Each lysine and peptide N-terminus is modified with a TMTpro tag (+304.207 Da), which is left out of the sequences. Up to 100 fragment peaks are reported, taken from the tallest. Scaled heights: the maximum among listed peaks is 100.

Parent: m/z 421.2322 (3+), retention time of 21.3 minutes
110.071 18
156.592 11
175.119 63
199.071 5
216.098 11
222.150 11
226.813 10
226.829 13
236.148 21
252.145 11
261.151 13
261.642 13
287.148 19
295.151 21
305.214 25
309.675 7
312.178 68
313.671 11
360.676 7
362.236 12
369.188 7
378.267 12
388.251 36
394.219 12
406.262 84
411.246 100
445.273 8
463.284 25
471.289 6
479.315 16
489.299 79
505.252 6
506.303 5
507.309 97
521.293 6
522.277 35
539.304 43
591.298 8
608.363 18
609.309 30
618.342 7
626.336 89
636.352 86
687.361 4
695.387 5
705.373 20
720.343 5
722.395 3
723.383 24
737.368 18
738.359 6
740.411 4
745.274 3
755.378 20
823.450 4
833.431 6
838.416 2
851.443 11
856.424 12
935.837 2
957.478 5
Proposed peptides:
1. TTESQVHR, 0.99
PTMs: only the fixed ones
Calculated monoisotopic mass: 1260.6747 Da
Intensity explained: 81%
Neutral mass: 1260.675 Da
Stretches of unproven order: none
Identified fragments: 110.071 is imm(H), 156.592 is y2 2+, 175.119 is y1, 216.098 is internal-SQ, 261.642 is y4-NH3 2+, 295.151 is y2-NH3, 305.214 is whole tag, 312.178 is y2, 313.671 is y5 2+, 369.188 is y6-H2O 2+, 378.267 is a1, 394.219 is y3-NH3, 406.262 is b1, 411.246 is y3, 479.315 is a2, 489.299 is b2-H2O, 507.309 is b2, 521.293 is y4-H2O, 522.277 is y4-NH3, 539.304 is y4, 608.363 is a3, 609.309 is y5-NH3, 618.342 is b3-H2O, 626.336 is y5, 636.352 is b3, 695.387 is a4, 705.373 is b4-H2O, 723.383 is b4, 737.368 is y6-H2O, 738.359 is y6-NH3, 755.378 is y6, 823.450 is a5, 833.431 is b5-H2O, 838.416 is y7-H2O, 851.443 is b5, 856.424 is y7

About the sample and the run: The digesting enzyme was trypsin. The instrument used was Orbitrap Fusion Lumos.